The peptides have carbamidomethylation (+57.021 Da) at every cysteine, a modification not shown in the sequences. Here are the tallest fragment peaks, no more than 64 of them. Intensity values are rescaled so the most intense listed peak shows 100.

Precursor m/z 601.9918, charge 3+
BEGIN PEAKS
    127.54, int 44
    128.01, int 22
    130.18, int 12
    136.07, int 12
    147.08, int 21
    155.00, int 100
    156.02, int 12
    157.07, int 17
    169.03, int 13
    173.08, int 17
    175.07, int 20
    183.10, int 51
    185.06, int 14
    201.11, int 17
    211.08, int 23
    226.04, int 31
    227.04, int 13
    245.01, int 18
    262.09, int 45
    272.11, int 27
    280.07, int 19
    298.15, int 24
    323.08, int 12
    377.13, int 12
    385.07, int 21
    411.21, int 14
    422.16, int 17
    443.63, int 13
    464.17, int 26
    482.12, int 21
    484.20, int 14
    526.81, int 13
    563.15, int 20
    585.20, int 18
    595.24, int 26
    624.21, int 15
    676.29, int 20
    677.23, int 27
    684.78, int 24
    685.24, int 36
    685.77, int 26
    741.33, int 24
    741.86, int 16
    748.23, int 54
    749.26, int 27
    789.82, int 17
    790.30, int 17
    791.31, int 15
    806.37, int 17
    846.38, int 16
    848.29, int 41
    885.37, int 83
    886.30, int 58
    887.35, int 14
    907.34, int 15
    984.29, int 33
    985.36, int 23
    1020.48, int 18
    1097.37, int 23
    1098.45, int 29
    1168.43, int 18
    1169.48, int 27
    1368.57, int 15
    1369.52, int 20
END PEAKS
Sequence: GPAPLSLALVHANVSDDK, probability 99%
Precursor mass error: +0.5 ppm
Intensity explained: 48%
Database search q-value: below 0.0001
Species: Trichodesmium erythraeum
What each peak is: b2 155.00, y8 885.37, y8 isotope 886.30, y7 748.23, y2 262.09, y13++ 685.24, y9 984.29, b3 226.04, y6 677.23, y7 isotope 749.26, y4 464.17, y14++ 741.33, y9 isotope 985.36, y10 1097.37, y1 147.08, y5 563.15, y2-NH3 245.01, y11 1168.43, y11++ 585.20, y15++ 790.30, y13 1368.57, b9++ 411.21, y3 377.13, b4 323.08

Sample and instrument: Sample source (organism): Trichodesmium erythraeum IMS101. The sample: strain: IMS101. Digestion of the proteins employed trypsin. The spectra were recorded on Orbitrap Fusion. Fragment m/z values are accurate only to about 0.5.